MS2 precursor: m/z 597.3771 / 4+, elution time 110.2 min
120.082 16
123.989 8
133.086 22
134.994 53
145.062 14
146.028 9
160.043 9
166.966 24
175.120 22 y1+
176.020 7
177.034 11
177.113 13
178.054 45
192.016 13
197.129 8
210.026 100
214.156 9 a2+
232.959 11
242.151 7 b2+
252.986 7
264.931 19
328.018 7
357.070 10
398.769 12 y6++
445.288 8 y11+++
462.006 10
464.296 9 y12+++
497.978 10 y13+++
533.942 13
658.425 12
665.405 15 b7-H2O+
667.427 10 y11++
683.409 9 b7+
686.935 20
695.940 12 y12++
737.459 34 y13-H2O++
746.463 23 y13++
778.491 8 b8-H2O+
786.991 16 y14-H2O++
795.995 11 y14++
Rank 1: QLASGLLLVTGPLVLN[Deamidated]RVPLRR - fairly confident
Modified residues: deamidation on N16
Monoisotopic mass: 2385.4584 Da
Precursor error: +8.8 ppm
Cleavages seen: 8 of 21
From protein: Large ribosomal subunit protein eL6 (RPL6, Q02878)
Position in protein: 167-188
Taxon: Homo sapiens
Order not shown by the fragments: Q1-L2, A3-L7, P12-N16, R17-R21

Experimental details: The origin of the sample is Homo sapiens. Sample conditions: strain: HEK293; material: cells; method: affinity purification LC-MS/MS, Q Exactive. The digesting enzyme was trypsin. Ions fragmented via HCD.